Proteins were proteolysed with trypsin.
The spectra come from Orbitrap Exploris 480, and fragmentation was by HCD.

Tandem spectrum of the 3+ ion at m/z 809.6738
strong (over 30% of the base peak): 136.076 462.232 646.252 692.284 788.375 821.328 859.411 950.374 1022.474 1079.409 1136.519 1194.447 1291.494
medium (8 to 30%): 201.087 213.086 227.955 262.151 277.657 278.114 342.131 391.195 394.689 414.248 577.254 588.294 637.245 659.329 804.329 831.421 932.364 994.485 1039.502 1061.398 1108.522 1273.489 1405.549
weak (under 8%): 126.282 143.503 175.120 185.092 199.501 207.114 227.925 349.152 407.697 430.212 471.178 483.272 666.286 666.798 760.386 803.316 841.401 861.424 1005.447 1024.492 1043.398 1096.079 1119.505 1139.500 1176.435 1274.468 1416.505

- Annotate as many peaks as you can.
  175.120  y1+
262.151  y2+
391.195  y3+
462.232  y4+
577.254  y5+
692.284  y6+
821.328  y7+
950.374  y8+
1079.409  y9+
1194.447  y10+
1291.494  y11+
646.252  y11++
1405.549  y12+
414.248  b4+
588.294  b5+
659.329  b6+
788.375  b7+
394.689  b7++
859.411  b8+
430.212  b8++
1022.474  b9+
1136.519  b10+
803.316  y7-H2O+
932.364  y8-H2O+
1061.398  y9-H2O+
1176.435  y10-H2O+
1273.489  y11-H2O+
1274.468  y11-NH3+
637.245  y11-H2O++
841.401  b8-H2O+
1005.447  b9-NH3+
666.286  b12-NH3++
831.421  a8+
994.485  a9+
1108.522  a10+
185.092  PD-CO internal
201.087  AE internal
213.086  PD internal
278.114  YN internal
342.131  PDE internal
349.152  AYN internal
136.076  imm(Y)

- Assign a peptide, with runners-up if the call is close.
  {"RASVC[Propionamide]AEAYNPDEEEDDAESR": "probable"}

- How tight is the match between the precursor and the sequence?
  Calculation gives m/z 809.6716, hence an error of +2.8 ppm.

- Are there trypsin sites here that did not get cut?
  Missed cleavage count: 1; located after R1.

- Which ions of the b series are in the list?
  b4, b5, b6, b7, b8, b9 and b10.

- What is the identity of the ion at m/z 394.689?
  m/z 394.689 is labelled b7++, which refers to the first 7 residues (RASVCAE), charge 2+.